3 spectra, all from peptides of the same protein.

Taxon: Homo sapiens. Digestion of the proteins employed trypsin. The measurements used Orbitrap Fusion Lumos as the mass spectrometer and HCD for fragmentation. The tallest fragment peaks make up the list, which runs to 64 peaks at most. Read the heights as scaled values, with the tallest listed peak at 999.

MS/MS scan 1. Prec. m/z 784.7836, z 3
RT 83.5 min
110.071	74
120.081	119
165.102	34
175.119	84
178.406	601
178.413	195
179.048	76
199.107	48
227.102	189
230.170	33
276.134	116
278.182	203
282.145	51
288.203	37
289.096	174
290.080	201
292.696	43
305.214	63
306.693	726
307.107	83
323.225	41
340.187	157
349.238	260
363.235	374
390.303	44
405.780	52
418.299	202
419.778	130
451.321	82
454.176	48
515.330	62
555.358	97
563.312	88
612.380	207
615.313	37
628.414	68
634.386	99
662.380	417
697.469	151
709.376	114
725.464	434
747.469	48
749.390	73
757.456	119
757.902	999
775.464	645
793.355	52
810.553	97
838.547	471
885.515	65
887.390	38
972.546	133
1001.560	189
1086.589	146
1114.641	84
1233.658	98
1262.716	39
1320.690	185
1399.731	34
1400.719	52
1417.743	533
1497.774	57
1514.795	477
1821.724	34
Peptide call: (tmtpro)-IHGLLPPSFNSQEIQVLR
Confidence: 0.99
Could also be: -
Fragment assignments: 110.071 -> immonium H | 120.081 -> immonium F | 175.119 -> y1 | 278.182 -> b2 2+ | 282.145 -> int. PPS | 288.203 -> y2 | 305.214 -> tag ion | 306.693 -> b3 2+ | 363.235 -> b4 2+ | 390.303 -> a1 | 418.299 -> b1 | 419.778 -> b5 2+ | 515.330 -> y4 | 555.358 -> b2 | 612.380 -> b3 | 628.414 -> y5 | 697.469 -> a4 | 709.376 -> y12 2+ | 725.464 -> b4 | 749.390 -> y13-NH3 2+ | 757.456 -> y6 | 757.902 -> y13 2+ | 810.553 -> a5 | 838.547 -> b5 | 885.515 -> y7 | 972.546 -> y8 | 1086.589 -> y9 | 1233.658 -> y10 | 1320.690 -> y11 | 1399.731 -> y12-H2O | 1400.719 -> y12-NH3 | 1417.743 -> y12 | 1497.774 -> y13-NH3 | 1514.795 -> y13

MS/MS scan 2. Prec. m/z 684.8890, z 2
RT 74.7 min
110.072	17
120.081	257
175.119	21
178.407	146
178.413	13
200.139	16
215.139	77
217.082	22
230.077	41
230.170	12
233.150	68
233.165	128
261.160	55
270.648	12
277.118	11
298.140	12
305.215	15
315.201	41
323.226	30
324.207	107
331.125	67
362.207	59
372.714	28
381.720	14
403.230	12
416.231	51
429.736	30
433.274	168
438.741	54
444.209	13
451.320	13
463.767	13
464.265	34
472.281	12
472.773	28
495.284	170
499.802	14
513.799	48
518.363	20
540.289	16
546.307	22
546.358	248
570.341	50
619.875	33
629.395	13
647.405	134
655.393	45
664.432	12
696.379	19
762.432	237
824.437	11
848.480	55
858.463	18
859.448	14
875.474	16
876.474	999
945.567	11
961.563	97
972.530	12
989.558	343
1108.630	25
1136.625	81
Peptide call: (tmtpro)-QITDNIFLT
Confidence: 0.99
Could also be: -
Fragment assignments: 120.081 -> immonium F | 215.139 -> y2-H2O | 217.082 -> int. TD | 230.077 -> int. DN | 233.150 -> y2 | 233.165 -> int. IF-CO | 261.160 -> int. IF | 305.215 -> tag ion | 331.125 -> int. TDN | 362.207 -> y3-H2O | 433.274 -> b1 | 444.209 -> int. ITDN | 518.363 -> a2 | 546.358 -> b2 | 629.395 -> b3-H2O | 647.405 -> b3 | 762.432 -> b4 | 848.480 -> a5 | 858.463 -> b5-H2O | 859.448 -> b5-NH3 | 876.474 -> b5 | 961.563 -> a6 | 972.530 -> b6-NH3 | 989.558 -> b6 | 1108.630 -> a7 | 1136.625 -> b7

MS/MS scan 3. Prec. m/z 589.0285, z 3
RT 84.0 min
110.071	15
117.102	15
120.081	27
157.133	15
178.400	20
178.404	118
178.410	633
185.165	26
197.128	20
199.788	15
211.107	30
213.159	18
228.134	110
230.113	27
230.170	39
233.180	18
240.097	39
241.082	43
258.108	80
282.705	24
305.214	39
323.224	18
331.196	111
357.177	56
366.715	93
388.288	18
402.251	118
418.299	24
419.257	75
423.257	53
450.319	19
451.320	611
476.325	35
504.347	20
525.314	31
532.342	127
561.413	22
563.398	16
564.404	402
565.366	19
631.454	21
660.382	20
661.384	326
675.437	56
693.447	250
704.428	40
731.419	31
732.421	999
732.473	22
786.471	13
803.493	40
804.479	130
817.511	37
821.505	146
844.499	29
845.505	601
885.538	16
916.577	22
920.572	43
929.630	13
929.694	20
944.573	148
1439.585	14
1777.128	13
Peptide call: (tmtpro)-NLEAIVQEIK(tmtpro)
Confidence: 0.99
Could also be: -
Fragment assignments: 185.165 -> int. IV-CO | 213.159 -> int. IV | 228.134 -> int. VQ | 230.113 -> int. QE-CO | 240.097 -> int. QE-H2O | 258.108 -> int. QE | 282.705 -> y2 2+ | 305.214 -> tag ion | 357.177 -> int. VQE | 402.251 -> y4-H2O 2+ | 419.257 -> b1 | 451.320 -> y1 | 504.347 -> a2 | 532.342 -> b2 | 564.404 -> y2 | 661.384 -> b3 | 675.437 -> y3-H2O | 693.447 -> y3 | 704.428 -> a4 | 732.421 -> b4 | 803.493 -> y4-H2O | 804.479 -> y4-NH3 | 817.511 -> a5 | 821.505 -> y4 | 845.505 -> b5 | 916.577 -> a6 | 920.572 -> y5 | 944.573 -> b6

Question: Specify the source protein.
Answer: NADP-dependent malic enzyme (ME1, P48163).

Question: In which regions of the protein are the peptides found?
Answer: IHGLLPPSFNSQEIQVLR (40-57), NLEAIVQEIK (363-372), QITDNIFLT (472-480).

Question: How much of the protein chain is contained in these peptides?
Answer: 37/572 residues (6%).